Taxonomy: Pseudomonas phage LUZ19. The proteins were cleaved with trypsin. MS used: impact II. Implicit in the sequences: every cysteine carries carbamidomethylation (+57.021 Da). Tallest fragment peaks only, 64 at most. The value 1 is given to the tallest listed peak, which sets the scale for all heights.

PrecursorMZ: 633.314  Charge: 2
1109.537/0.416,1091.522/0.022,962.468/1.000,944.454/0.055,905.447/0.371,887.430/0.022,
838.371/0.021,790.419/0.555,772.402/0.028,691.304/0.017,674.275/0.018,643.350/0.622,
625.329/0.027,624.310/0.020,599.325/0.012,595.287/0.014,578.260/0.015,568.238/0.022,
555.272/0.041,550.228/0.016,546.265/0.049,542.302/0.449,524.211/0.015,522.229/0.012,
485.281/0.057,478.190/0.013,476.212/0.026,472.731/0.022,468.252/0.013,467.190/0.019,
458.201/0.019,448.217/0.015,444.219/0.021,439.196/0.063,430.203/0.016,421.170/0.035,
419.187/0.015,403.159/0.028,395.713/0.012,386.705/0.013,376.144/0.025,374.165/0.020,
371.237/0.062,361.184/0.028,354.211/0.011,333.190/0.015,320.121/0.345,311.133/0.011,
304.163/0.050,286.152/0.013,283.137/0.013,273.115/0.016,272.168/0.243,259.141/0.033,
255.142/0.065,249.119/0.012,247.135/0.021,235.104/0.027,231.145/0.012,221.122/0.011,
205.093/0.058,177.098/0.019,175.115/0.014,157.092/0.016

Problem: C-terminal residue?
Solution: Arginine, R.

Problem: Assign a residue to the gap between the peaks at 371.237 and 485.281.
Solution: It works out to 114.044, which fits asparagine (N) (residue mass 114.043).

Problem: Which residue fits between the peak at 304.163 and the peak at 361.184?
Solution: They sit 57.021 apart, and that matches glycine (G) (residue mass 57.021).

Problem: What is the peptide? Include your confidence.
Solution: GVFGDFTGNVPR
Probability correct: 99%

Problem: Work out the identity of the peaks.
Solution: 255.14: y2-NH3; 272.17: y2; 286.15: b3-H2O; 304.16: b3; 320.12: internal-FGD; 333.19: a4; 354.21: y3-NH3; 361.18: b4; 371.24: y3; 386.71: y7-H2O 2+; 395.71: y7 2+; 421.17: internal-GDFT; 444.22: y8-H2O 2+; 448.22: a5; 458.20: b5-H2O; 467.19: internal-FGDF; 468.25: y4-NH3; 472.73: y9-H2O 2+; 476.21: b5; 485.28: y4; 542.30: y5; 546.27: y10-H2O 2+; 555.27: y10 2+; 624.31: precursor-H2O 2+; 625.33: y6-H2O; 643.35: y6; 772.40: y7-H2O; 790.42: y7; 887.43: y8-H2O; 905.45: y8; 944.45: y9-H2O; 962.47: y9; 1091.52: b11; 1109.54: y10

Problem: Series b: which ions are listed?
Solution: b3, b4, b5 and b11.